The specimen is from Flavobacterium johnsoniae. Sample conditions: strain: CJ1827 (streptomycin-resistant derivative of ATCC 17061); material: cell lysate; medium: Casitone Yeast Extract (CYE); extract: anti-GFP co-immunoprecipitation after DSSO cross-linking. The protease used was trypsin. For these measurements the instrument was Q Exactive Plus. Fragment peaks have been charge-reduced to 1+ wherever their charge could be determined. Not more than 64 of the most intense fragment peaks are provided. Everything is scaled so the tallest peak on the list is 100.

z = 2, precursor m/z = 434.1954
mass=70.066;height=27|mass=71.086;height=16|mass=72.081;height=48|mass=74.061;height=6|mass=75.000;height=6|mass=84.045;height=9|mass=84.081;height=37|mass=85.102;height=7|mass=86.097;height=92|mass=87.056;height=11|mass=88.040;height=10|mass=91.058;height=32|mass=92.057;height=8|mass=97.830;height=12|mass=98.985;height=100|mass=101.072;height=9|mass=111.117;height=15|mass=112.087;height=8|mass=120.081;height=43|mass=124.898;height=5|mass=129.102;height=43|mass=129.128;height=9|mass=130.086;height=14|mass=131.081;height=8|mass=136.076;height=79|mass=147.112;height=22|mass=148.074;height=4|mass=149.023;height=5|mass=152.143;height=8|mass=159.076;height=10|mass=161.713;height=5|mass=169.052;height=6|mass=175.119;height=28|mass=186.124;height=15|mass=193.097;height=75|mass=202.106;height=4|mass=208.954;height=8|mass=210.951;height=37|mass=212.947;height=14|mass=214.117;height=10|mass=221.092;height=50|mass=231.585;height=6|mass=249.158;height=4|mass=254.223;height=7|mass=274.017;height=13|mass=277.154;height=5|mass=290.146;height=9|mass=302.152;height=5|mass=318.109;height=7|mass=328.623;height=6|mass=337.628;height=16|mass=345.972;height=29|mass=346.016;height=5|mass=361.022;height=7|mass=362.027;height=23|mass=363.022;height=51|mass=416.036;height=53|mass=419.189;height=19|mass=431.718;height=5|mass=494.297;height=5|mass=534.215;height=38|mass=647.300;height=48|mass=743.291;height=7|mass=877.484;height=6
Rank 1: GYLDEDR
Estimated confidence: very strong, 99%
Formula: C36H54N10O15
Calculated monoisotopic mass: 866.3770 Da
Precursor mass error: -0.9 ppm
Share of listed intensity explained: 35%
Bonds covered: 5 of 6
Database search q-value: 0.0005
Protein's organism: Flavobacterium johnsoniae
Precursor neutral mass: 866.376 Da
Residues whose order the peaks leave open: G1-Y2
Marked peaks: 84.045 immonium E-H2O, 86.097 immonium L/I, 88.040 immonium D, 112.087 immonium R-NH3, 136.076 immonium Y, 175.119 y(1), 193.097 a(2), 221.092 b(2), 290.146 y(2), 419.189 y(3), 534.215 y(4), 647.300 y(5)